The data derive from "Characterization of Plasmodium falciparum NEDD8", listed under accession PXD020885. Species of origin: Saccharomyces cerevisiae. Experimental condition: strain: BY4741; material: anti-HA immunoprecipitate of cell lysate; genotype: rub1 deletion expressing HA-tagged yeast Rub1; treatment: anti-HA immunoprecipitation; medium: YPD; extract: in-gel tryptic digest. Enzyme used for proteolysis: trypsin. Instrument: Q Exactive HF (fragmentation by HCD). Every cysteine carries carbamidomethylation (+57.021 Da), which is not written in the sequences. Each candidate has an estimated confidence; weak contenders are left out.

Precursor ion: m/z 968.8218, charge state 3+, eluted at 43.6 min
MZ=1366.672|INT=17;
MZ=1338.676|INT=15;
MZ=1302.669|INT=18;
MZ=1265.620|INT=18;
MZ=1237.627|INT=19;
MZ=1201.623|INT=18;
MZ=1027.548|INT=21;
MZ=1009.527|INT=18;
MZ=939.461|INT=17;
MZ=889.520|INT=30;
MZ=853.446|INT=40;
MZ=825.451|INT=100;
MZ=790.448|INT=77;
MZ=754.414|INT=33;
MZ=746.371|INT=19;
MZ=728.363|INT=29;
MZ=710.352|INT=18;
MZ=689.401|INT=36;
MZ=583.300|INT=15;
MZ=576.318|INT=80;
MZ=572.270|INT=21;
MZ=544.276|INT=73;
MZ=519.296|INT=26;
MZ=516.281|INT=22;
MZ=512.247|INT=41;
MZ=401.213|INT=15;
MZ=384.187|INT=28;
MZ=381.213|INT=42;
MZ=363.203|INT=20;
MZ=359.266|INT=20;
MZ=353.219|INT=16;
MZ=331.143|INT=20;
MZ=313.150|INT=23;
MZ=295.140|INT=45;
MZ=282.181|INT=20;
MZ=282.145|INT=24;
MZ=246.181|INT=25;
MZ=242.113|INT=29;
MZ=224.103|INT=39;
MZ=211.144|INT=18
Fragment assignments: 246.181 = y2, 359.266 = y3, 519.296 = y4, 576.318 = y5, 689.401 = y6, 790.448 = y7, 889.520 = y8, 1237.627 = y11, 1338.676 = y12, 939.461 = y18++, 746.371 = b7, 1027.548 = b10, 282.145 = b3-H2O, 728.363 = b7-H2O, 1009.527 = b10-H2O, 282.181 = internal PLA, 331.143 = internal LGC, 381.213 = internal PPSV, 544.276 = internal PPSVY
Top hit: TTPPSVYPLAPGS[Formyl]AAQTNSM[Oxidation]VTLGCLVK
Certainty: long shot, 15%
Alternatives: TTPPSVYPLAPGSAAQT[Formyl]NSM[Oxidation]VTLGCLVK - long shot, 10%; TTPPSVYPLAPGSAAQTNS[Formyl]M[Oxidation]VTLGCLVK - long shot, 10%; other - likely, 65%
The doubt is over which residue is modified.
Precursor neutral mass: 2903.444 Da